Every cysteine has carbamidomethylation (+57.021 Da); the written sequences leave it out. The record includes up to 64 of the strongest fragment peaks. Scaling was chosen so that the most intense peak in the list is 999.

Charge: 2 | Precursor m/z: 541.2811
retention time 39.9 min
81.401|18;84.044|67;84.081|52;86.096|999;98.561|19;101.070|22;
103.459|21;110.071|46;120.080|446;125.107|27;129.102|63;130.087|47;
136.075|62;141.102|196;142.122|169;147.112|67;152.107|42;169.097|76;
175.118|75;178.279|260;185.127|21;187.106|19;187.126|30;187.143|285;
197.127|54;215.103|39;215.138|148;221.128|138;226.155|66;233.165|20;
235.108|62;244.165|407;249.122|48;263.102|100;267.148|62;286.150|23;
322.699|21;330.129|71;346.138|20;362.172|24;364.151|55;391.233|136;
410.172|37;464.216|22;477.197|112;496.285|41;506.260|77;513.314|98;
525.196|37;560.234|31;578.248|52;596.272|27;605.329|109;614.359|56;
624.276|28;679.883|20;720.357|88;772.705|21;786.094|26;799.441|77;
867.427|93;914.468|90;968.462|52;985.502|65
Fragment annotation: {"y(1)": 147.11, "y(2)": 244.17, "y(3)": 391.23, "y(4)": 506.26, "y(5)": 605.33, "y(6)": 720.36, "y(7)": 867.43, "y(8)": 968.46, "b(2)": 215.14, "y(1)-H2O": 129.10, "y(1)-NH3": 130.09, "y(2)-H2O": 226.16, "b(2)-H2O": 197.13, "a(2)": 187.14, "internal DV-CO": 187.11, "internal DV": 215.10, "internal TF-CO": 221.13, "internal FD-CO": 235.11, "internal TF": 249.12, "internal FD": 263.10, "internal DVD": 330.13, "internal TFD-H2O": 346.14, "internal FDV": 362.17, "internal TFD": 364.15, "internal FDVD": 477.20, "Imm-K-NH3": 84.08, "Imm-L/I": 86.10, "Imm-F": 120.08}
Candidate: ITFDVDFPK
Confidence: secure, 99%
Mods: none
Formula: C52H76N10O15
Calculated monoisotopic mass: 1080.5492 Da
Matched intensity: 66%
Bonds covered: 8 of 8
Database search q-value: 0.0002
From protein: DnaJ homolog subfamily B member 11 (DNAJB11, Q9UBS4)
Taxon: Homo sapiens
Observed mass: 1080.548 Da
Peptide ends: one end was not made by the enzyme
Stretches of unproven order: none

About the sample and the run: Organism of origin: Homo sapiens. The study asks how leader and follower cell subpopulations, isolated from a collectively invading cancer cell population by image-guided selection (SaGA), communicate during cooperative invasion. Conditioned media from the two subpopulations were compared by label-free proteomics to define differences in their secreted proteins. Sample conditions: material: conditioned medium; strain: follower subpopulation. Proteins were digested with trypsin. Precursors were fragmented using HCD; instrument: Thermo Orbitrap Fusion Lumos Tribrid.